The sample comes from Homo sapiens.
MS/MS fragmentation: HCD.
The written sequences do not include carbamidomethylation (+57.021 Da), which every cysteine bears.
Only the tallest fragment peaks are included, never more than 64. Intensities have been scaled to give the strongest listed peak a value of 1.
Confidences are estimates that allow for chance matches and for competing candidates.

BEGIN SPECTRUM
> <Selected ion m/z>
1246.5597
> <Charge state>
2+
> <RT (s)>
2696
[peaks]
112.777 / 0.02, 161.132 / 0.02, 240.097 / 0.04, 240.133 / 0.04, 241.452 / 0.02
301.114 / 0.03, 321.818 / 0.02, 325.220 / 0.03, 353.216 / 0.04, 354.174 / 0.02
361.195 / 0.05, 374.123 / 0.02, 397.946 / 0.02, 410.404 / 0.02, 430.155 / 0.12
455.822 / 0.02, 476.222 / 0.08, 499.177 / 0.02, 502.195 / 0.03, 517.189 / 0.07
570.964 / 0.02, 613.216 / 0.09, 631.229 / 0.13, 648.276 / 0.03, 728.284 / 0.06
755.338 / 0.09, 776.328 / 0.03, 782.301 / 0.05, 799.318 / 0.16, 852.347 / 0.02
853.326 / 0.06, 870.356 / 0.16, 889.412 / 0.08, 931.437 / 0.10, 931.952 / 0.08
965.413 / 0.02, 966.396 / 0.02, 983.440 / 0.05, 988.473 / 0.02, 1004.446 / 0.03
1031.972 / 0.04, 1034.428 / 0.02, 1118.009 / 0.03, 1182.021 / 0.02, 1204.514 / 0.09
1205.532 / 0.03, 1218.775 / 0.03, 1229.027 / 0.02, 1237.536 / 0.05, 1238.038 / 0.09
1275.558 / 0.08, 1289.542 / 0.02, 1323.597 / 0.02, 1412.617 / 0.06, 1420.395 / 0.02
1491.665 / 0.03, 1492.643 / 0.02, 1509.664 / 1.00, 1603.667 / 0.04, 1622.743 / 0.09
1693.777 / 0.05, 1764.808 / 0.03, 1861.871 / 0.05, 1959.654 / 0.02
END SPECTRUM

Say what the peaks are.
361.20 is y2, 476.22 is y3, 648.28 is y5, 776.33 is y6, 889.41 is y7, 1004.45 is y8, 1204.51 is y10, 1275.56 is y11, 1412.62 is y12, 1509.66 is y13, 755.34 is y13++, 1622.74 is y14, 1693.78 is y15, 1764.81 is y16, 1861.87 is y17, 931.44 is y17++, 988.47 is y18++, 1031.97 is y19++, 1118.01 is y21++, 1182.02 is y22++, 430.16 is b4, 517.19 is b5, 631.23 is b6, 728.28 is b7, 799.32 is b8, 870.36 is b9, 983.44 is b10, 1603.67 is b16, 1491.67 is y13-H2O, 1492.64 is y13-NH3, 240.10 is b2-H2O, 499.18 is b5-H2O, 613.22 is b6-H2O, 782.30 is b8-NH3, 852.35 is b9-H2O, 853.33 is b9-NH3, 965.41 is b10-H2O, 1237.54 is prec-H2O++, 1238.04 is prec-NH3++, 240.13 is internal-PAA, 301.11 is internal-QGD, 353.22 is internal-PAAI, 354.17 is internal-NPAA

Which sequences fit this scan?
[Acetyl]-SQGDSNPAAIPHAAEDIQGDDRW
How sure: almost certain, 99%